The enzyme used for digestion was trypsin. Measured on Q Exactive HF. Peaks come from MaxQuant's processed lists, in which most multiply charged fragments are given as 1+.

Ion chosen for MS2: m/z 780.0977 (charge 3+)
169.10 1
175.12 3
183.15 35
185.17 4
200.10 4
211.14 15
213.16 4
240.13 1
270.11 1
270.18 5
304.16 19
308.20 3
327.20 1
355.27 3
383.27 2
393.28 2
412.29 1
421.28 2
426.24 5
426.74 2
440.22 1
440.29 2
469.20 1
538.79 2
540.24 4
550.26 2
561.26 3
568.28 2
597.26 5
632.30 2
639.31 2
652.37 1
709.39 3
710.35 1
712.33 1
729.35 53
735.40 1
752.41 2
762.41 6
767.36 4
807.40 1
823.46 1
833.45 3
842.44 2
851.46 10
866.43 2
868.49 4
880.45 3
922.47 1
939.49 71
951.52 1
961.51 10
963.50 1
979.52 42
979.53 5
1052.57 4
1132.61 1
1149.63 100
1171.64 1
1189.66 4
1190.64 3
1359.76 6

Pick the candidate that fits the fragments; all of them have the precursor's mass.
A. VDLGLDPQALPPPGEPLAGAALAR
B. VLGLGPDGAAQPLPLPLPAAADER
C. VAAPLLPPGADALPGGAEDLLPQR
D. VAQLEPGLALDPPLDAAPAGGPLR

VLGLGPDGAAQPLPLPLPAAADER, candidate B. The b and y ion matches total 1 for A, 19 for B, 1 for C and 1 for D.

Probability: 0.99
Fragment assignments:
175.12: y1+
304.16: y2+
561.26: y5+
632.30: y6+
729.35: y7+
842.44: y8+
939.49: y9+
1052.57: y10+
1149.63: y11+
1359.76: y13+
213.16: b2+
270.18: b3+
383.27: b4+
440.29: b5+
652.37: b7+
709.39: b8+
851.46: b10+
979.52: b11+
1189.66: b13+
712.33: y7-NH3+
1132.61: y11-NH3+
735.40: y14-H2O++
762.41: b9-H2O+
833.45: b10-H2O+
961.51: b11-H2O+
185.17: a2+
355.27: a4+
412.29: a5+
951.52: a11+
169.10: int(PA)
183.15: int(PL-CO)
200.10: int(AQ)
211.14: int(PL)
240.13: int(PAA)
270.11: int(GPD)
308.20: int(PLP)
421.28: int(PLPL)
540.24: int(PDGAAQ)